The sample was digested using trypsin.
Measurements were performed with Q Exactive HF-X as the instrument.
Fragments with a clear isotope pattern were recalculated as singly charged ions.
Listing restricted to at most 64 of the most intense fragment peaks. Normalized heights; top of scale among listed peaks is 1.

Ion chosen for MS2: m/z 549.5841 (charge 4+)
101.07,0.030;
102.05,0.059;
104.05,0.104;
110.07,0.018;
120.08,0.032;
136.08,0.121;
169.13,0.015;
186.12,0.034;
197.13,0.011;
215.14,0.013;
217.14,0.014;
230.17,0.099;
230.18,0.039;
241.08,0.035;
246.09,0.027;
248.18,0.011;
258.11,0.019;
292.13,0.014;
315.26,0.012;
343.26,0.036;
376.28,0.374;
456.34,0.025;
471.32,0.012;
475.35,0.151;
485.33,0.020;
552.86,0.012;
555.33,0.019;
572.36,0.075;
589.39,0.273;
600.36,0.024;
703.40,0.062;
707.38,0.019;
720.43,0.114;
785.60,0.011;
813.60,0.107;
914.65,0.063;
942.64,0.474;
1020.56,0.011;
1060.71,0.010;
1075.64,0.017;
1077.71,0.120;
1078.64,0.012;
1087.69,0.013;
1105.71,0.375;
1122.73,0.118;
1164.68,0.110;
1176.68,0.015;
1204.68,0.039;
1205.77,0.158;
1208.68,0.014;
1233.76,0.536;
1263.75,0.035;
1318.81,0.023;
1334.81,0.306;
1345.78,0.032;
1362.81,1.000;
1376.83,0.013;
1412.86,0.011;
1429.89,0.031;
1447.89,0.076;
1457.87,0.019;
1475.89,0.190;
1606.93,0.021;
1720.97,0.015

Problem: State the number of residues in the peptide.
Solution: The peptide is 12 residues long.

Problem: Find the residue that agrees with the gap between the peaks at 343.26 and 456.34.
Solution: Observed difference: 113.08. Matching residue: leucine or isoleucine (L/I). Residue mass: 113.08.

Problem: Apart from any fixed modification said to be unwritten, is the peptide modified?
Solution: Yes, modified as follows: a TMT 6/10/11-plex tag on the N-terminus, a TMT 6/10/11-plex tag on K3 and a TMT 6/10/11-plex tag on K12.

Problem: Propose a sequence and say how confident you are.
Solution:
1. (tmt)-LLK(tmt)EYQELMNVK(tmt): 99%

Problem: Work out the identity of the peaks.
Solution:
  376.28 y1
  475.35 y2
  589.39 y3
  720.43 y4
  343.26 b1
  456.34 b2
  813.60 b3
  942.64 b4
  1105.71 b5
  1233.76 b6
  1362.81 b7
  1475.89 b8
  1606.93 b9
  1720.97 b10
  572.36 y3-NH3
  703.40 y4-NH3
  1087.69 b5-H2O
  1345.78 b7-NH3
  1457.87 b8-H2O
  315.26 a1
  785.60 a3
  914.65 a4
  1077.71 a5
  1205.77 a6
  1334.81 a7
  1447.89 a8
  246.09 int MN
  258.11 int QE
  292.13 int YQ
  101.07 imm. Q
  102.05 imm. E
  104.05 imm. M
  136.08 imm. Y
  230.17 whole tag

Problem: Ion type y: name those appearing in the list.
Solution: y1, y2, y3 and y4.

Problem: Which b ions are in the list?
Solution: b1, b2, b3, b4, b5, b6, b7, b8, b9 and b10.

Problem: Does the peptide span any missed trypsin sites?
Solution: 1, located after K3.

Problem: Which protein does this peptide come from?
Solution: Keratin, type II cytoskeletal 6A (KRT6A, P02538), residues 444 to 455; the same sequence is also encoded elsewhere (other genes: 2).